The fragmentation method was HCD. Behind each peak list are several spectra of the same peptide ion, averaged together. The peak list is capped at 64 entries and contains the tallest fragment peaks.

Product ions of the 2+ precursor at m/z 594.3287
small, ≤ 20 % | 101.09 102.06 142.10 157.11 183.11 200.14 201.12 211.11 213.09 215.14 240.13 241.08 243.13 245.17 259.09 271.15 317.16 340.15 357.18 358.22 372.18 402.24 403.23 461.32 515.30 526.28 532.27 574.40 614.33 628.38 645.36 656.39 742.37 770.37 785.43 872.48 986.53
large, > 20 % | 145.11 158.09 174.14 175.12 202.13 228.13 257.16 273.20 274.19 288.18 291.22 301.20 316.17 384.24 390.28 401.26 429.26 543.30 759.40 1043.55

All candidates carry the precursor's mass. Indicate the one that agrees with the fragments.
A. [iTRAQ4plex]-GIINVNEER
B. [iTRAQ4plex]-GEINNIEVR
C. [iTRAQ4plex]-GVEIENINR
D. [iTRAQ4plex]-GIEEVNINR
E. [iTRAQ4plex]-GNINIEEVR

E.

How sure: 99%
Assignments:
274.19  y2
175.12  y1
316.17  b2
202.13  b1
543.30  b4
401.26  a3
174.14  a1
429.26  b3
158.09  y1-NH3
145.11  tag ion
288.18  a2
257.16  y2-NH3
759.40  y6
228.13  NI internal
403.23  y3
656.39  b5
200.14  NI-CO internal
742.37  y6-NH3
872.48  y7
532.27  y4
986.53  y8
785.43  b6
259.09  EE internal
645.36  y5
102.06  immonium E
628.38  a5
526.28  b4-NH3
357.18  NIE internal
215.14  IE-CO internal
243.13  IE internal
241.08  EE-H2O internal
157.11  y1-H2O
515.30  a4
372.18  IEE internal